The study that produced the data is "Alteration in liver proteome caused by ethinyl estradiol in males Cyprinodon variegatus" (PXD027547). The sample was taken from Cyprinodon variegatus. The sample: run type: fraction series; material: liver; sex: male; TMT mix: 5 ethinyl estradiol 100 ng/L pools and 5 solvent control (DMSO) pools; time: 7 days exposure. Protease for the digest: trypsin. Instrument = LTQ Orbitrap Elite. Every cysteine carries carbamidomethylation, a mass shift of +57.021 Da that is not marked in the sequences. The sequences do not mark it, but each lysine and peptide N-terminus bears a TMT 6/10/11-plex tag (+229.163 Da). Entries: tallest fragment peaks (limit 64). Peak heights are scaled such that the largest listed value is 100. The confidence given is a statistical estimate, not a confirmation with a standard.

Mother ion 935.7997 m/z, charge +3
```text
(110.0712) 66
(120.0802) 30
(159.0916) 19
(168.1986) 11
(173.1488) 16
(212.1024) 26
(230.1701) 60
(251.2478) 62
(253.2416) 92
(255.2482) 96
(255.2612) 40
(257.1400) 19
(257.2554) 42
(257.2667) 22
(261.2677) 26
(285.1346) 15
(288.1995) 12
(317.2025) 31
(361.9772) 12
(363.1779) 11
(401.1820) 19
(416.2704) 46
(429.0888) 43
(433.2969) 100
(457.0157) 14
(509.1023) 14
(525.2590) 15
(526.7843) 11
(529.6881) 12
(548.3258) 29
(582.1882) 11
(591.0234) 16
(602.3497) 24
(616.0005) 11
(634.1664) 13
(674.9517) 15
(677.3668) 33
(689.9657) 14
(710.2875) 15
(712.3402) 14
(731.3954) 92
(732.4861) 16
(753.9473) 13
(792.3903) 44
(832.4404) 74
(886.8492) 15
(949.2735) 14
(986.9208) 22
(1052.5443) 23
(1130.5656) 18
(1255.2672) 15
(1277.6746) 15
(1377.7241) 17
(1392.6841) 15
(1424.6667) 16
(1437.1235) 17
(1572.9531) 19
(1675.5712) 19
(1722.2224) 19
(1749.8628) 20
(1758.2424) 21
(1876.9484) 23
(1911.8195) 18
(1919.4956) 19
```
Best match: SVWETPNSFNPQHFLDEN[Deamidated]GK
P(correct): 0.99
PTMs: deamidation on N18
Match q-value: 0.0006
Taxon: Cyprinodon variegatus
Precursor neutral mass: 2804.377 Da
Residues the ladder does not order: P6-S8, F9-H13, F14-L15, G19-K20
Assignments: H immonium (110.0712) | F immonium (120.0802) | W immonium (159.0916) | whole tag (230.1701) | b1 (317.2025) | internal PQH (363.1779) | b2 (416.2704) | y2 (433.2969) | y3 (548.3258) | b3 (602.3497) | y4 (677.3668) | b4 (731.3954) | y5 (792.3903) | b5 (832.4404) | y7 (1052.5443) | b8 (1130.5656)